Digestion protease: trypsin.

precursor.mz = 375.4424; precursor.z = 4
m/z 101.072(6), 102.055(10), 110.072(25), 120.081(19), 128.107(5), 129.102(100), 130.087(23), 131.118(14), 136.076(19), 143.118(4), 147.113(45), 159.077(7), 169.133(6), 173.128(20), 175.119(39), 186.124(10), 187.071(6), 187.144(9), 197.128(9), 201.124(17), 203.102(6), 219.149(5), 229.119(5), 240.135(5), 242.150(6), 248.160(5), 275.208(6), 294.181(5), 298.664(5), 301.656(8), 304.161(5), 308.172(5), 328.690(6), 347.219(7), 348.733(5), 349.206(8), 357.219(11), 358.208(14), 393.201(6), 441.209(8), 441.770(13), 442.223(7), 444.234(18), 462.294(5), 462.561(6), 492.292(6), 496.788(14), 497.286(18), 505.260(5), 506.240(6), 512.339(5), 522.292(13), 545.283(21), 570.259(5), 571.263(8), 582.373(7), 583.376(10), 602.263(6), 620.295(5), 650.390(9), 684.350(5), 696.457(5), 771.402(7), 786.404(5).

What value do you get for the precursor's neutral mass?
1497.740 Da = 4 × (m/z − 1.00728).

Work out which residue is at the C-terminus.
Lysine [K].

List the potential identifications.
LGKDGQEN[Deamidated]GHITTK (prob. 95%)

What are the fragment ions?
129.102 [y1-H2O] | 147.113 [y1] | 110.072 [H immonium] | 130.087 [y1-NH3] | 102.055 [E immonium] | 349.206 [y3] | 771.402 [y7] | 328.690 [y6 2+] | 506.240 [y9-NH3 2+] | 462.561 [y13 3+] | 101.072 [Q immonium] | 462.294 [y4] | 248.160 [y2] | 143.118 [a2]

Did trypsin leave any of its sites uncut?
1, after K3.

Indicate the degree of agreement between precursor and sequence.
Computed m/z 375.4429, giving -1.2 ppm error.

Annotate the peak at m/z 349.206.
The ion observed at m/z 349.206 is y3. It represents the last 3 residues (TTK), charge 1+.